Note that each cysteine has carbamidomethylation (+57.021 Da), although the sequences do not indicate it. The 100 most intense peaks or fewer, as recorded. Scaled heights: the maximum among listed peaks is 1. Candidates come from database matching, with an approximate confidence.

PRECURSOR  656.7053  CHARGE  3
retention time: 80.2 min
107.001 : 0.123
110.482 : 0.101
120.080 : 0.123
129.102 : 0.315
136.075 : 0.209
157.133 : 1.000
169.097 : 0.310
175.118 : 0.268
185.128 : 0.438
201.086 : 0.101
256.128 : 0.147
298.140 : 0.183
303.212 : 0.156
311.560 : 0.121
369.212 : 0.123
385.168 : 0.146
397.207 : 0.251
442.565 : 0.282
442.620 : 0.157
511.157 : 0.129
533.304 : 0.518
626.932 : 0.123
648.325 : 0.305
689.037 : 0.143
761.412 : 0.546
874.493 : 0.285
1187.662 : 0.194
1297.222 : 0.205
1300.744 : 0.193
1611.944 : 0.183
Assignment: ALSPAEVLDVVILDTEKR
Reliability: 99%
Chemical formula: C87H150N22O29
Calculated monoisotopic mass: 1967.0939 Da
Precursor mass error: +0.1 ppm
Intensity explained: 70%
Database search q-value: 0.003
Measured neutral mass: 1967.094 Da
Matched peaks: 175.118 = y1, 303.212 = y2, 533.304 = y4, 648.325 = y5, 761.412 = y6, 874.493 = y7, 1187.662 = y10, 1300.744 = y11, 185.128 = b2, 369.212 = b4, 157.133 = a2, 169.097 = internal PA, 201.086 = internal AE, 256.128 = internal SPA, 298.140 = internal PAE, 385.168 = internal SPAE, 397.207 = internal PAEV

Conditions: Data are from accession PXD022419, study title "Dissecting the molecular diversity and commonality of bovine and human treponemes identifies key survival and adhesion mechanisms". Conditions of this sample: material: cell pellet. Digestion was done with trypsin. For these measurements the instrument was Q Exactive.